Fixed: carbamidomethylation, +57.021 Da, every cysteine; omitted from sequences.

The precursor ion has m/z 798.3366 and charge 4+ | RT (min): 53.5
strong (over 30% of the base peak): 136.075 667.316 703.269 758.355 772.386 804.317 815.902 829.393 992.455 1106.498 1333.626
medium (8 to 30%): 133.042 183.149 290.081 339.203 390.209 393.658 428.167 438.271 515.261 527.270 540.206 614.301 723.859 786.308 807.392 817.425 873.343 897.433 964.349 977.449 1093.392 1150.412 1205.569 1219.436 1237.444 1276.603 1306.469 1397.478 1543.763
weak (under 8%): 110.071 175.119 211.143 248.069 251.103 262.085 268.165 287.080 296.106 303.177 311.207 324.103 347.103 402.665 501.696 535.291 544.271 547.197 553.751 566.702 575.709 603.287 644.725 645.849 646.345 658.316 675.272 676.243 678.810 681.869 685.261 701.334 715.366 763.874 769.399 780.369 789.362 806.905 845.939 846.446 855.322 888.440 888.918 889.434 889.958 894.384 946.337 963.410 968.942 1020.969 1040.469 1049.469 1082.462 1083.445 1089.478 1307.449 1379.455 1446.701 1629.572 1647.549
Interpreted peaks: 772.386: y15++, 1106.498: y10+, 758.355: y7+, 815.902: y16++, 829.393: y8+, 1333.626: y13+, 136.075: Imm-Y, 703.269: b6+, 804.317: b7+, 667.316: y13++, 992.455: y9+, 1205.569: y11+, 540.206: b5+, 1093.392: b9+, 786.308: b7-H2O+, 183.149: internal PI-CO, 964.349: b8+, 897.433: y17++, 1219.436: b11-H2O+, 1150.412: b10+, 1237.444: b11+, 133.042: Imm-C(cam), 1397.478: b12+, 515.261: y15+++, 339.203: internal PIGA, 977.449: y18++, 1543.763: y15+, 290.081: internal CE, 723.859: y14++, 390.209: y3+, 527.270: y4+, 393.658: b7-H2O++, 807.392: y16-NH3++, 438.271: internal PIGAV, 614.301: y5+, 1276.603: y12+, 675.272: a6+, 175.119: y1+, 553.751: y10++, 268.165: internal PIG, 575.709: b10++, 701.334: y6+, 347.103: internal CEG, 946.337: b8-H2O+, 1446.701: y14+, 248.069: internal SC, 296.106: internal CY-CO, 1379.455: b12-H2O+, 1049.469: y20++, 402.665: b7++, 603.287: y11++, 211.143: internal PI, 324.103: internal CY, 544.271: y16+++, 763.874: y15-NH3++, 1089.478: y10-NH3+, 110.071: Imm-H, 262.085: internal TC, 685.261: b6-H2O+, 1629.572: b14-H2O+, 658.316: y13-H2O++, 888.918: y17-NH3++, 566.702: b10-H2O++, 251.103: internal YS, 303.177: y2+, 968.942: y18-NH3++, 547.197: b9++, 1040.469: y20-H2O++, 1020.969: y19++
Best match: HGTDEYTCEGSCYSPIGAVNYAGSSHSQR [99%]
Monoisotopic mass: 3189.3152 Da; Mass error: +0.6 ppm; Share of listed intensity explained: 86%; Bonds covered: 24 of 28; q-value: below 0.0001; Order not fixed by the main ion series: H1-E5

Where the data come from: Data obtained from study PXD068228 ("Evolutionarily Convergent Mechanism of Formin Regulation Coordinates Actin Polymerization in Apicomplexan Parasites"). Material from Toxoplasma gondii ME49 was analysed. Experimental condition: strain: ME49; extract: in-gel tryptic digest. Peptides were produced with trypsin as the protease. For these measurements the instrument was Orbitrap Eclipse.